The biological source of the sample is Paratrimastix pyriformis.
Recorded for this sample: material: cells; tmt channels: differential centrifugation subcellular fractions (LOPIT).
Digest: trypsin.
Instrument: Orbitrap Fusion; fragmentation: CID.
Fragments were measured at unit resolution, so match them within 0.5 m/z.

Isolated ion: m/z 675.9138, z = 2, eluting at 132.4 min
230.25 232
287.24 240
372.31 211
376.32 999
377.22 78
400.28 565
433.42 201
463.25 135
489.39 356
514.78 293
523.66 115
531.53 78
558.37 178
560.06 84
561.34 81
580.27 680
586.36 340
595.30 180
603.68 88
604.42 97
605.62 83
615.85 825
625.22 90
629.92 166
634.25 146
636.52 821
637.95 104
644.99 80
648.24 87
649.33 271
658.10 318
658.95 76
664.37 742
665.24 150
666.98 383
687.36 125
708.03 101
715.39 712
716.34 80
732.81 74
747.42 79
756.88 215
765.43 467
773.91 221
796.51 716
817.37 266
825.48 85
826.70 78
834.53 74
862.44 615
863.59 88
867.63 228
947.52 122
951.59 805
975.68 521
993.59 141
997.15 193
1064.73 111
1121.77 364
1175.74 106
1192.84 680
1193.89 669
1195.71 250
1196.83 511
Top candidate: [TMT6plex]-GLWEFIK[TMT6plex] (near certain, 99%)
Modified residues: a TMT 6/10/11-plex tag on the N-terminus and a TMT 6/10/11-plex tag on K7
Calculated monoisotopic mass: 1349.8113 Da
Precursor error: +1.3 ppm
Intensity explained: 42%
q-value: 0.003
From protein: Phospholipid/glycerol acyltransferase domain-containing protein (PAPYR_6060, A0ABQ8UII0)
Observed mass: 1349.813 Da
Residues the ladder does not order: none
Matched peaks: y1 376.32 | y2 489.39 | y3 636.52 | y4 765.43 | y5 951.59 | y6 1064.73 | b1 287.24 | b2 400.28 | b3 586.36 | b4 715.39 | b5 862.44 | b6 975.68 | y4-H2O 747.42 | a2 372.31 | a3 558.37 | a5 834.53 | precursor-H2O 2+ 666.98 | y1 13C 377.22 | b4 13C 716.34 | b5 13C 863.59